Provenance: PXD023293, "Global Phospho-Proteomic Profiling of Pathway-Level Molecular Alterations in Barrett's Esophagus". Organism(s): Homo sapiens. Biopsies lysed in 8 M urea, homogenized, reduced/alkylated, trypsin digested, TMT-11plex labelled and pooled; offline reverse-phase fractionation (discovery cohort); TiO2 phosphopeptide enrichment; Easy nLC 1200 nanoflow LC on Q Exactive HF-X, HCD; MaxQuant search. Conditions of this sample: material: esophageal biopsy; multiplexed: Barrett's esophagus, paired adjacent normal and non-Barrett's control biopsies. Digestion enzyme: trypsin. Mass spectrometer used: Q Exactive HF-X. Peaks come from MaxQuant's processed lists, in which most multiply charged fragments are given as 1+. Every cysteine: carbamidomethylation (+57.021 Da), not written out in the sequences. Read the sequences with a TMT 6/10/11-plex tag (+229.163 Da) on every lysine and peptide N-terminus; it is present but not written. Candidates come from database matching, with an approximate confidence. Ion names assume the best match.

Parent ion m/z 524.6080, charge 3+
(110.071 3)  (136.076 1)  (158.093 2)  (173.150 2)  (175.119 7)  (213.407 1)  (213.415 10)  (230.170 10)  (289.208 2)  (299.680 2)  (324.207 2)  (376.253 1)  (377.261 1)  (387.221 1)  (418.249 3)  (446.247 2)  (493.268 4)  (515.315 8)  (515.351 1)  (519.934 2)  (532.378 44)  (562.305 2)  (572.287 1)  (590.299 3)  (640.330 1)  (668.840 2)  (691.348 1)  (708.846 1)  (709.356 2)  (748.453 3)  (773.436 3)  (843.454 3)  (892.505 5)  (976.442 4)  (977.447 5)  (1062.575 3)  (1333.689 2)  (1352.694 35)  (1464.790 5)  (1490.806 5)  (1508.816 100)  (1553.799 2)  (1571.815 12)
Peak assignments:
ion	m/z
y1 +R	175.119
y2 +K	532.378
y3^2 +D	324.207
y4 +T	748.453
y5^2 +S	418.249
b2 +SE	446.247
b4 +GS	590.299
y1-NH3	158.093
y2-NH3	515.351
y8-CH4SO	1062.575
b4-H2O	572.287
b8-CH4SO	976.442
a1	289.208
a4	562.305
precursor	1571.815
intact tag	230.170
Best match: SEGSM(ox)STDKR
ID confidence: almost certain
Alternatives: none found
Mods: oxidation on M5; Chemical formula: C57[13C]8H112N16[15N]2O24S; Calculated mass: 1570.8027 Da; Bond coverage: 7 of 9; Taxon: Homo sapiens